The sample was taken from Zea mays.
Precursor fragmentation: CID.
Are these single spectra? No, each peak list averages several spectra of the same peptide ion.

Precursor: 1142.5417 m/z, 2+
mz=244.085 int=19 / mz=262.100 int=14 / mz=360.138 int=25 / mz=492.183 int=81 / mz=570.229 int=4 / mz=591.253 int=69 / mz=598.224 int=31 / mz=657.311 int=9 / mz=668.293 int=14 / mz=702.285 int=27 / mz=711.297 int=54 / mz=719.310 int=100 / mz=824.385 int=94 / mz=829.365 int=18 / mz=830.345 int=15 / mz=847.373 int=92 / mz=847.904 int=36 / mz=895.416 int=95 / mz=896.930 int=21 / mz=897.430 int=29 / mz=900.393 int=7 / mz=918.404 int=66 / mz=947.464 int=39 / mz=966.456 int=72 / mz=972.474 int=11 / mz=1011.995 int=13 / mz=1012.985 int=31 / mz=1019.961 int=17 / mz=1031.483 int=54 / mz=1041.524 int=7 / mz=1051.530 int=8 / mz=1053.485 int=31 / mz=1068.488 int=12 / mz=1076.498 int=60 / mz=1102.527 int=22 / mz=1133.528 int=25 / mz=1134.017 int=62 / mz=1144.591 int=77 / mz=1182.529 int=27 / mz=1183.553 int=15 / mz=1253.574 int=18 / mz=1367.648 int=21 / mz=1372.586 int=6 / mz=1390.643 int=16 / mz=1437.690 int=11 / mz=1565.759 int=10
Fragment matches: 262.100: y2 +EN; 492.183: y4 +TE; 591.253: y5 +V; 719.310: y6 +Q; 847.373: y7 +Q; 918.404: y8 +A; 1031.483: y9 +L; 1102.527: y10 +A; 598.224: b5; 711.297: b6 +L; 824.385: b7 +L; 895.416: b8 +A; 966.456: b9 +A; 1053.485: b10 +S; 1182.529: b11 +E; 1253.574: b12 +A; 1437.690: b14 +LA; 1565.759: b15 +Q; 896.930: b17^2 +QV; 947.464: b18^2 +T; 1011.995: b19^2 +E; 1076.498: b20^2 +E; 244.085: y2-H2O; 702.285: y6-NH3; 829.365: y7-H2O; 830.345: y7-NH3; 900.393: y8-H2O; 1372.586: y13-NH3; 570.229: a5; 1133.528: prec-H2O^2; 1134.017: prec-NH3^2; 360.138: internal TEE; 897.430: b17^2 M+1
ID: VHDDMLLAASEALAQQVTEEN (prob. 99%)
Modified residues: none
Formula: C95H154N26O37S
Theoretical neutral mass: 2283.0689 Da